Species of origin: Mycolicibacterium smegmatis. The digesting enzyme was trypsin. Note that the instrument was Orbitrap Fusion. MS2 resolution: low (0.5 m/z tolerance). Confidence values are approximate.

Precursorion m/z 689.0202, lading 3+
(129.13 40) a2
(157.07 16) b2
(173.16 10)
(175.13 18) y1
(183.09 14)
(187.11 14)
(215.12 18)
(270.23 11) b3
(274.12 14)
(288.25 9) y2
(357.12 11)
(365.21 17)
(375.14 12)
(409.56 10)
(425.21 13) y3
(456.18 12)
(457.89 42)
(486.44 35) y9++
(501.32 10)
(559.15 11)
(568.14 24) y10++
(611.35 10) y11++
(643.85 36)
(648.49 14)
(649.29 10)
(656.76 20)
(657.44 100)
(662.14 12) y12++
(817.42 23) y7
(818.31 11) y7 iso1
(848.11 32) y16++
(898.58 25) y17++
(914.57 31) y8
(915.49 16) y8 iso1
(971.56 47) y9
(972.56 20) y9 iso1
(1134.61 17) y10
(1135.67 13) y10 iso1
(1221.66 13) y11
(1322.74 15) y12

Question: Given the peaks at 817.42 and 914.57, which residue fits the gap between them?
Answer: A residue mass of 97.05, that of proline (P), matches the observed gap of 97.15.

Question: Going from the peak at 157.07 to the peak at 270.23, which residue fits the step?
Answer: The two peaks differ by 113.16; this matches leucine or isoleucine (L/I), residue mass 113.08.

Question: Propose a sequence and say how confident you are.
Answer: GVLTGDTVTSYGPPASHHLR
Certainty: firm
Could also be: none in contention

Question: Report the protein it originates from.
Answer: Molybdopterin molybdenumtransferase (MSMEG_0862, A0QQS7), residues 349 to 368 (not unique: other genes encoding it, 1).

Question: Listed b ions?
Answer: b2 and b3.

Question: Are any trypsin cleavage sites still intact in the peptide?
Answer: Missed cleavages: none.